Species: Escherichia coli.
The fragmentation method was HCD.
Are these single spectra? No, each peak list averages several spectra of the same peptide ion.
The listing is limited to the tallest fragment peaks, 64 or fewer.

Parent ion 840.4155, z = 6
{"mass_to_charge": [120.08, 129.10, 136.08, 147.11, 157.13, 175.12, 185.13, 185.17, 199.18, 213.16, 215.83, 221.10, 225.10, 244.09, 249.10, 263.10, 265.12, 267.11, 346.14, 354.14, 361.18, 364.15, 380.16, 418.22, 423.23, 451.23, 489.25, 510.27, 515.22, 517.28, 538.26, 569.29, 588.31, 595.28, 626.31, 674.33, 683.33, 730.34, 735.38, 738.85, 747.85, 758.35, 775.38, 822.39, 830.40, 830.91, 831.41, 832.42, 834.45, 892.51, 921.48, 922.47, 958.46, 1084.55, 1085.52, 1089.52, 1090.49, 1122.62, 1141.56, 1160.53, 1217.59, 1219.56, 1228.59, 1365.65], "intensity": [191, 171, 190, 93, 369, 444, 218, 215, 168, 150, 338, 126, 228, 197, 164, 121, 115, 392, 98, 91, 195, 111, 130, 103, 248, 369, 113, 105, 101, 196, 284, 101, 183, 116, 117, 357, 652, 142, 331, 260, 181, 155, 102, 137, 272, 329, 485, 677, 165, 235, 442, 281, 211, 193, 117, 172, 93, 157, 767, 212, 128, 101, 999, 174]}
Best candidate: NAGDPAYRPMAGNFANSC[+57.0215]AFKAASDLIFLGVKQPN[+0.9840]GYTEPLLHAWR
Probability: 0.25
Other contenders: N[+0.9840]AGDPAYRPMAGNFANSC[+57.0215]AFKAASDLIFLGVKQPNGYTEPLLHAWR - 0.25; NAGDPAYRPMAGNFAN[+0.9840]SC[+57.0215]AFKAASDLIFLGVKQPNGYTEPLLHAWR - 0.05; NAGDPAYRPMAGN[+0.9840]FANSC[+57.0215]AFKAASDLIFLGVKQPNGYTEPLLHAWR - 0.05
Peak identities, taking the likeliest candidate: 120.08 immonium F, 136.08 immonium Y, 175.12 y(1)+, 225.10 b(3)-H2O+, 569.29 y(4)+, 758.35 b(15)-H2O++, 892.51 y(7)+, 1122.62 y(9)+